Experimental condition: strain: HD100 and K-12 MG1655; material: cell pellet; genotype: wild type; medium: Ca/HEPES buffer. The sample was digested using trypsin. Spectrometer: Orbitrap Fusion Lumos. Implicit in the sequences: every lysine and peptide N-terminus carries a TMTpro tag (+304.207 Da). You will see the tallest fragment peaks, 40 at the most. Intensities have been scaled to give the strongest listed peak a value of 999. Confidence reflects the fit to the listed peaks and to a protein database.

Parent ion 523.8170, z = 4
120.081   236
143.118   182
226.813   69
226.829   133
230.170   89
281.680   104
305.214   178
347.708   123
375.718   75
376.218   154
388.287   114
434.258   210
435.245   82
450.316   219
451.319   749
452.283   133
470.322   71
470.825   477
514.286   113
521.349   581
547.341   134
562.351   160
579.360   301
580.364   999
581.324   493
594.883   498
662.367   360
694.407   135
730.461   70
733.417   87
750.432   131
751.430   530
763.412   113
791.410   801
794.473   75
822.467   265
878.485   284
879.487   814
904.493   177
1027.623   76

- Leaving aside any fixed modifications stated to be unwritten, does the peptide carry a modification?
  No modification to report.

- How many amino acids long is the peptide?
  It contains 10 residues.

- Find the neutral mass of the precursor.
  Multiplying (m/z − 1.00728) by 4 gives a neutral mass of 2091.239 Da.

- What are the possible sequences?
  EIDEIFTGKK (prob. 0.99)

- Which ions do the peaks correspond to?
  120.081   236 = imm(F)
143.118   182 = ?
226.813   69 = ?
226.829   133 = ?
230.170   89 = ?
281.680   104 = ?
305.214   178 = tag ion
347.708   123 = ?
375.718   75 = ?
376.218   154 = ?
388.287   114 = ?
434.258   210 = b1+
435.245   82 = ?
450.316   219 = ?
451.319   749 = y1+
452.283   133 = ?
470.322   71 = ?
470.825   477 = y3++
514.286   113 = ?
521.349   581 = y4++
547.341   134 = b2+
562.351   160 = ?
579.360   301 = ?
580.364   999 = ?
581.324   493 = ?
594.883   498 = y5++
662.367   360 = b3+
694.407   135 = ?
730.461   70 = ?
733.417   87 = ?
750.432   131 = ?
751.430   530 = ?
763.412   113 = a4+
791.410   801 = b4+
794.473   75 = ?
822.467   265 = ?
878.485   284 = ?
879.487   814 = ?
904.493   177 = b5+
1027.623   76 = ?
Likely co-fragmented peptide: FELGAGIEK, charge 3, m/z 524.65; its peaks: y2+ 580.364, b2+ 581.324, b3+ 694.407, b4+ 751.430, b5+ 822.467, b6+ 879.487